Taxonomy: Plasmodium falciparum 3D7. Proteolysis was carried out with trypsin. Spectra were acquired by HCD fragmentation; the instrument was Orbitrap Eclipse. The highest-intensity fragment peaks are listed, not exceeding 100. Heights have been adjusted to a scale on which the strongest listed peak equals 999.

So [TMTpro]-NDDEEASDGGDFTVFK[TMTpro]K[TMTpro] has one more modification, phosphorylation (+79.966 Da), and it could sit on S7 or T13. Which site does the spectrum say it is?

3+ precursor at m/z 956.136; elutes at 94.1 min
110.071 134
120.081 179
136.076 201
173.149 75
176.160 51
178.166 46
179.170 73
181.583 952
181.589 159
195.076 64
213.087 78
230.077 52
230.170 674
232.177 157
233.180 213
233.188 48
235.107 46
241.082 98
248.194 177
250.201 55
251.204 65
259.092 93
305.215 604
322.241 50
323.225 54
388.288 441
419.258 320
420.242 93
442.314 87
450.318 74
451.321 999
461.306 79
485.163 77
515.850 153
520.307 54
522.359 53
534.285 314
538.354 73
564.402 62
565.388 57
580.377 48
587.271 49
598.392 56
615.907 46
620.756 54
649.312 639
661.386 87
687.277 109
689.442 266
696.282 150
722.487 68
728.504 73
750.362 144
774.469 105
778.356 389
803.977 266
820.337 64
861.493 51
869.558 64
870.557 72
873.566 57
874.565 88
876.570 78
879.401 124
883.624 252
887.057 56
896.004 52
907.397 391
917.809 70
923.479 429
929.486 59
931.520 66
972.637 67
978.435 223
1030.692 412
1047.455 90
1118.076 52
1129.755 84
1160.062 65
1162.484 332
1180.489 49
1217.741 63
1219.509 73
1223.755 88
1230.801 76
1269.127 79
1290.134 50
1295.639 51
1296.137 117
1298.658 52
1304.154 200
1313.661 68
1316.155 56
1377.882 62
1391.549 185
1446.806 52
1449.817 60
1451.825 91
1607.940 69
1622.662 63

Fits S7, not T13: y6 2+ at 689.442, y9 2+ at 803.977 and y5 at 1230.801. The location is S7: [TMTpro]-NDDEEAS[Phospho]DGGDFTVFK[TMTpro]K[TMTpro].

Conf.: 99%
Assignments:
451.321  y1
883.624  y2
442.314  y2 2+
1030.692  y3
515.850  y3 2+
1129.755  y4
565.388  y4 2+
1230.801  y5
615.907  y5 2+
1377.882  y6
689.442  y6 2+
803.977  y9 2+
861.493  y10 2+
419.258  b1
534.285  b2
649.312  b3
778.356  b4
907.397  b5
978.435  b6
896.004  y11-H3PO4 2+
931.520  y12-H3PO4 2+
1118.076  y15-H3PO4 2+
1047.455  b7-H3PO4
1162.484  b8-H3PO4
1219.509  b9-H3PO4
1391.549  b11-H3PO4
750.362  a4
879.401  a5
923.479  precursor-H3PO4 3+
230.077  int(DGG)
241.082  int(EE-H2O)
259.092  int(EE)
580.377  int(FK[TMTpro])
120.081  immonium F
305.215  intact tag